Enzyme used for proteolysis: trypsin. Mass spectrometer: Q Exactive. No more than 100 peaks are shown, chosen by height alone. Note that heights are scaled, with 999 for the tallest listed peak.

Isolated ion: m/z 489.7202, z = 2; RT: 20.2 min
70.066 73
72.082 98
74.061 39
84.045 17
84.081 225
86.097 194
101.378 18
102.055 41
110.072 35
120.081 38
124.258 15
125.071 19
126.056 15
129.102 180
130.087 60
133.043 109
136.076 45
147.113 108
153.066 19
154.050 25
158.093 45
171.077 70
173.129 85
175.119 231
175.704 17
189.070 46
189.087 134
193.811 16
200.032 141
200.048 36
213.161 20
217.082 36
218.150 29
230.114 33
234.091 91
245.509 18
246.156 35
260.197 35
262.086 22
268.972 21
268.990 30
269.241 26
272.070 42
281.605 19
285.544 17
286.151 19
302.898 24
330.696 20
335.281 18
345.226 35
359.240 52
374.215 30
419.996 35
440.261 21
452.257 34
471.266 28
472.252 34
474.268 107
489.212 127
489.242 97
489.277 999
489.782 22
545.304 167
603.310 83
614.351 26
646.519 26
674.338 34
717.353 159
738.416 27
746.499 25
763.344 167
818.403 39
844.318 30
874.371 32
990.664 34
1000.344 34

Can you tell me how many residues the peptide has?
Its length is 9 residues.

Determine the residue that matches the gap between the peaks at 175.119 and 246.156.
The peaks are 71.037 apart, matching alanine (A) with residue mass 71.037.

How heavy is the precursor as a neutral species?
977.426 Da, which is the difference m/z − 1.00728 multiplied by 2.

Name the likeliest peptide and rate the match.
C[+57.0215]TGDADIAR
Probability correct: 0.99

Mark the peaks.
175.12 y1 | 86.10 immonium L/I | 545.30 y5 | 717.35 y7 | 133.04 a1 | 474.27 y4 | 234.09 a2 | 359.24 y3 | 158.09 y1-NH3 | 818.40 y8 | 74.06 immonium T | 246.16 y2 | 262.09 b2